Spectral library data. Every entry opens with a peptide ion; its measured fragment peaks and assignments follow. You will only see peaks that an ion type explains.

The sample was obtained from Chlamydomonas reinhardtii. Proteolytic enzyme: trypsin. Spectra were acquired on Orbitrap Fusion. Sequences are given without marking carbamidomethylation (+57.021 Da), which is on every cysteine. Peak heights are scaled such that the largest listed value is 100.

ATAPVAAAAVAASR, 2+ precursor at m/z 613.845
112.087	2	imm. R-NH3
141.102	5	int AP-CO
143.118	5	int VA-CO
145.097	2	a2
155.081	29	b2-H2O
169.098	10	int AP
169.134	49	int PV-CO
171.112	8	int VA
173.092	6	b2
175.119	8	y1
197.128	33	int PV
226.119	16	b3-H2O
244.129	2	b3
262.151	2	y2
268.165	31	int APV
333.188	6	y3
339.202	17	int APVA
341.182	3	b4
404.225	14	y4
410.239	10	int PVAAA
422.240	3	b5-H2O
440.253	2	b5
481.277	7	int PVAAAA
492.283	18	y11^2
493.277	3	b6-H2O
503.294	14	y5
574.330	31	y6
645.367	43	y7
716.403	57	y8
787.441	100	y9
886.508	29	y10
983.561	49	y11
1054.593	7	y12
Conf.: 0.99

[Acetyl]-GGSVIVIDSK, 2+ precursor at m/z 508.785
72.081	42	imm. V
86.097	100	imm. L/I
100.040	11	b1
130.086	11	y1-NH3
147.112	9	y1
157.061	7	b2
185.164	40	int VI-CO
213.159	28	int VI
216.097	25	a3
216.134	7	y2-H2O
226.082	84	b3-H2O
234.144	73	y2
244.092	46	b3
325.149	52	b4-H2O
343.160	29	b4
349.169	50	y3
462.255	46	y4
561.325	58	y5
674.407	76	y6
773.476	11	y7
Conf.: 0.99